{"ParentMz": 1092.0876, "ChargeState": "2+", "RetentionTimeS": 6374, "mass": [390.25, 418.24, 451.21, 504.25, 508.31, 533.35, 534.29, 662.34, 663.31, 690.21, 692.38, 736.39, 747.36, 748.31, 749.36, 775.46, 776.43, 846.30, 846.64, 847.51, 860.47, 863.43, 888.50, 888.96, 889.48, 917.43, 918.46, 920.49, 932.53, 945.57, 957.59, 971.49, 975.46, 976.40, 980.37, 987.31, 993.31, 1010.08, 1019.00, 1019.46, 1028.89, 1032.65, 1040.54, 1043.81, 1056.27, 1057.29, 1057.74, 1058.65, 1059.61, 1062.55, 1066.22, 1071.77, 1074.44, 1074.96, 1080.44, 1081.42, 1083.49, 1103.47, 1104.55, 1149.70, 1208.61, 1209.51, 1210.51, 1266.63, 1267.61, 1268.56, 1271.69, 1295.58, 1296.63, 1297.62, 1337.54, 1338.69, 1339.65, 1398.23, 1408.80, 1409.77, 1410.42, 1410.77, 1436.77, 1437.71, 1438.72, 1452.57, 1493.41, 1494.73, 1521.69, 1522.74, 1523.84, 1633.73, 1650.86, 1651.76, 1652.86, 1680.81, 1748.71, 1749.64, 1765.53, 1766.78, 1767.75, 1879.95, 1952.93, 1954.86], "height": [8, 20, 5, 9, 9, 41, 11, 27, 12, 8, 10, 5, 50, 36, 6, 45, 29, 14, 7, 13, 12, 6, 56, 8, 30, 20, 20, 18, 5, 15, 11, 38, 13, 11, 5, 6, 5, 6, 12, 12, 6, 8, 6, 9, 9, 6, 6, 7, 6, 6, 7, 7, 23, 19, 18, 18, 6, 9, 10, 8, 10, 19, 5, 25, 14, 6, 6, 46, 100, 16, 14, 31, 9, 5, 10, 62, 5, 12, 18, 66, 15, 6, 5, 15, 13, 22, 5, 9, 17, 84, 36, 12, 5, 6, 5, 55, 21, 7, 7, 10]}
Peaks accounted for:
888.50	b5
747.36	y6
1295.58	y11
775.46	b4
533.35	b2
776.43	b4 isotope
662.34	b3
1266.63	b8
418.24	b1
917.43	y8
1080.44	y9
1436.77	b10
1650.86	y14
1337.54	b9
1267.61	b8 isotope
846.30	y7
1521.69	y13
975.46	b6
663.31	b3 isotope
860.47	a5
957.59	b6-H2O
534.29	b2 isotope
1208.61	y10
1408.80	y12 or a10
1633.73	y14-NH3
504.25	y4
1103.47	b7
390.25	a1
690.21	y5
1062.55	y9-H2O
1749.64	y15-NH3 isotope
1748.71	y15-NH3
Likeliest peptide: [TMTpro]-IDELISQYAVGWTLDR
Confidence in the match: 99%
Elemental formula: C93[13C]7H156N22[15N]2O30
Error: +0.5 ppm
Share of listed intensity explained: 36%
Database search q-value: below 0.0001
Protein: Transcription antitermination protein NusB (nusB, A0A291Q3I6)
Measured neutral mass: 2182.161 Da
Order not fixed by the main ion series: T13-R16

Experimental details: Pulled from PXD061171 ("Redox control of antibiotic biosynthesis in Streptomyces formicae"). Origin (species): Streptomyces formicae. Sample details: material: whole-cell biomass; medium: SFM agar; time: 5 days growth. Digestion: trypsin. Precursors were fragmented using CID; instrument: Orbitrap Eclipse. MS2 resolution: low (0.5 m/z tolerance).